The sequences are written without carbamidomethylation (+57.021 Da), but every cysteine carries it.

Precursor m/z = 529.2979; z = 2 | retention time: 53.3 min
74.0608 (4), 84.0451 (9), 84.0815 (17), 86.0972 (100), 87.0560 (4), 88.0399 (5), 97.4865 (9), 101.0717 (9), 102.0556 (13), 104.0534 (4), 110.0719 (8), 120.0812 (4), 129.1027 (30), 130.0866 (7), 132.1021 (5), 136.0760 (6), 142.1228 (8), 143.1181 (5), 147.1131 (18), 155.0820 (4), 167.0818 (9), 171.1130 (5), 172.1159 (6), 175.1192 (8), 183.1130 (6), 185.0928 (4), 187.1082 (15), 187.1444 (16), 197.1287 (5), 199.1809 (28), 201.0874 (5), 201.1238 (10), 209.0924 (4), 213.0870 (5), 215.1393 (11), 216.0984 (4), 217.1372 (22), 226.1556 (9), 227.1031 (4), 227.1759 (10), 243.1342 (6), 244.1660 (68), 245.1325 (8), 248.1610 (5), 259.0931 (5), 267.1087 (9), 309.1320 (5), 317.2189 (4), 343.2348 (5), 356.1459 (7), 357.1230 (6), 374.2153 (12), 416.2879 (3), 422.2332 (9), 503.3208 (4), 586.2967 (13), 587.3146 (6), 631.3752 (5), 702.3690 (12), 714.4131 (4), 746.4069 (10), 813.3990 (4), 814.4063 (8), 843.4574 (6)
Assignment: LTPDQSVGLK (prob. 0.99)
Calculated monoisotopic mass: 1056.5815 Da | Error: -0.3 ppm | Backbone bonds with an ion: 7 of 9
Peak labels: 147.11 is y1, 317.22 is y3, 416.29 is y4, 503.32 is y5, 631.38 is y6, 746.41 is y7, 843.46 is y8, 422.23 is y8++, 215.14 is b2, 129.10 is y1-H2O, 130.09 is y1-NH3, 197.13 is b2-H2O, 187.14 is a2, 74.06 is immonium T, 84.05 is immonium Q-NH3, 84.08 is immonium K-NH3, 86.10 is immonium L/I, 88.04 is immonium D, 101.07 is immonium Q

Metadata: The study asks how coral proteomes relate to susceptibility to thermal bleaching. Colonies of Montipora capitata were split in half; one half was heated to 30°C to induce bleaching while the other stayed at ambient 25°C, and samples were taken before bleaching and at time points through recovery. Conditions of this sample: organism: Montipora capitata; material: coral tissue and skeletal matrix. Enzyme used for proteolysis: trypsin. The mass spectrometer used was Q Exactive, with HCD as the fragmentation method.